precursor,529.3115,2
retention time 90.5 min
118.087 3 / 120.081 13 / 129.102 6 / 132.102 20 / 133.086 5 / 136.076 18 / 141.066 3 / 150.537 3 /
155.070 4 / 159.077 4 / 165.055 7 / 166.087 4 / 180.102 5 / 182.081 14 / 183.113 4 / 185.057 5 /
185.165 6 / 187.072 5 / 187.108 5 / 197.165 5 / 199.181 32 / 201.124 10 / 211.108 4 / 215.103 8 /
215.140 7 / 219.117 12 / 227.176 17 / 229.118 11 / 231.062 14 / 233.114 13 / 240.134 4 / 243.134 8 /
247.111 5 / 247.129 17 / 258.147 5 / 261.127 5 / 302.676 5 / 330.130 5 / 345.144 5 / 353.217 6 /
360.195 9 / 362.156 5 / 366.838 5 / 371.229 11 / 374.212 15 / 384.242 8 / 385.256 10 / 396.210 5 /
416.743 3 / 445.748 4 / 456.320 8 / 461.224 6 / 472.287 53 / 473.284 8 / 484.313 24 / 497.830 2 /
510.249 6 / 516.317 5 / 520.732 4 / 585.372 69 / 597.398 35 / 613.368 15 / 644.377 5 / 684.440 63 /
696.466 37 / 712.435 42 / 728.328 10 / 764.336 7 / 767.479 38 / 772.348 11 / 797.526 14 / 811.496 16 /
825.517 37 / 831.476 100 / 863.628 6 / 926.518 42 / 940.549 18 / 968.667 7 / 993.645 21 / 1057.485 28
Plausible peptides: {"KEIILVDDL": "99%"}
Mods: none
Chemical formula: C48H84N10O16
Share of listed intensity explained: 22%
Cleavages seen: 7 of 8
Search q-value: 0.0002
Neutral mass: 1056.608 Da
Fragment ions: 132.102 y1; 247.129 y2; 362.156 y3; 461.224 y4; 258.147 b2; 371.229 b3; 484.313 b4; 597.398 b5; 696.466 b6; 811.496 b7; 926.518 b8; 229.118 y2-H2O; 240.134 b2-H2O; 353.217 b3-H2O; 456.320 a4; 330.130 internal VDD

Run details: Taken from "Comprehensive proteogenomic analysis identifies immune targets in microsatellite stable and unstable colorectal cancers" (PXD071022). Source organism: Homo sapiens. Experimental condition: material: primary tumor tissue (colon); clinical group: colorectal adenocarcinoma; extract: HLA class I peptides (W6/32 immunoprecipitation). The peptides under study were measured in the absence of a protease digestion step. Data were collected on Orbitrap Ascend.